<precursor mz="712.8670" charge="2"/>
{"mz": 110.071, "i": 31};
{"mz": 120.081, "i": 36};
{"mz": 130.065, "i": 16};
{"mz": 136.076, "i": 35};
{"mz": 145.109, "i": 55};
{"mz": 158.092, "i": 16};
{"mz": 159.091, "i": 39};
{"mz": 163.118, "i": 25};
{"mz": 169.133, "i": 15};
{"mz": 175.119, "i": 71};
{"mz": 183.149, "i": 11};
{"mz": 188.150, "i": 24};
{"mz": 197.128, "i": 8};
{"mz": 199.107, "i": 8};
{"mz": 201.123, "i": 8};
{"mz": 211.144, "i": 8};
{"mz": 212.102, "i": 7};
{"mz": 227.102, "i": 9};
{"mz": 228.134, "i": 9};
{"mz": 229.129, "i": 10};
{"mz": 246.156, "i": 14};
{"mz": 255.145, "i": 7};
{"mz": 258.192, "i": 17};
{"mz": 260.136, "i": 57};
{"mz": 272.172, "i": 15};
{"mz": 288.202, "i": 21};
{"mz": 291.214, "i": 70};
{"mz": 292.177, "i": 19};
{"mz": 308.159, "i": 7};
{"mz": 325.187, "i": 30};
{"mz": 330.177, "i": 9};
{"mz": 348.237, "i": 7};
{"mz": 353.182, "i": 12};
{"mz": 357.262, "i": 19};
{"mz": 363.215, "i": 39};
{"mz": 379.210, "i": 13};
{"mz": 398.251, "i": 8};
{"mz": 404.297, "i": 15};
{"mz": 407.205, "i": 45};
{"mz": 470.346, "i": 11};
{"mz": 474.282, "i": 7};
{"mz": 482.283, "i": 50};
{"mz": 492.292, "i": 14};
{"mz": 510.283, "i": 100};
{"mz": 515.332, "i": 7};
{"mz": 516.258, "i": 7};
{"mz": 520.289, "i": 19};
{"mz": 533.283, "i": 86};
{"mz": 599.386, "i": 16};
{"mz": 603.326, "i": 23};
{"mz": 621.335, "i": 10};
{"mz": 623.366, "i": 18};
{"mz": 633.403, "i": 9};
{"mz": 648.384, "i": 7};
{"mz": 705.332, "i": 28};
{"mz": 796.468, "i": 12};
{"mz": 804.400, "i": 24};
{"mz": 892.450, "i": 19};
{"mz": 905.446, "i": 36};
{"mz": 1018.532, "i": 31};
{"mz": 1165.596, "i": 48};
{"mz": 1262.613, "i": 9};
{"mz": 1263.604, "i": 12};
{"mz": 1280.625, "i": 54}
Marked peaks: 175.119 = y1 +R | 246.156 = y2 +A | 533.283 = y4 +WT | 705.332 = y6 +GD | 804.400 = y7 +V | 905.446 = y8 +T | 1018.532 = y9 +L | 1165.596 = y10 +F | 260.136 = b1 +(+144.10)-N(+0.98) | 407.205 = b2 +F | 520.289 = b3 +L | 621.335 = b4 +T | 892.450 = b7 +VGD | 158.092 = y1-NH3 | 229.129 = y2-NH3 | 330.177 = y3-NH3 | 516.258 = y4-NH3 | 603.326 = b4-H2O | 379.210 = a2 | 492.292 = a3 | 201.123 = int. TV | 120.081 = imm F | 159.091 = imm W | 145.109 = whole tag
Matches:
* (+144.10)-N(+0.98)FLTVGDWTAR, 99%
Chemical formula: C62[13C]3H97N16[15N]O19; Theoretical neutral mass: 1423.7218 Da; Bond coverage: 8 of 10; Precursor neutral mass: 1423.719 Da; Order taken from the database: G6-D7, W8-T9

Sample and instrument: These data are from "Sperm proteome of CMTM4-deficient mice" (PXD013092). The biological material was derived from Mus musculus. Recorded for this sample: material: sperm; itraq mix: Cmtm4 knockout and wild type. Proteolytic enzyme: trypsin. Spectra from Q Exactive.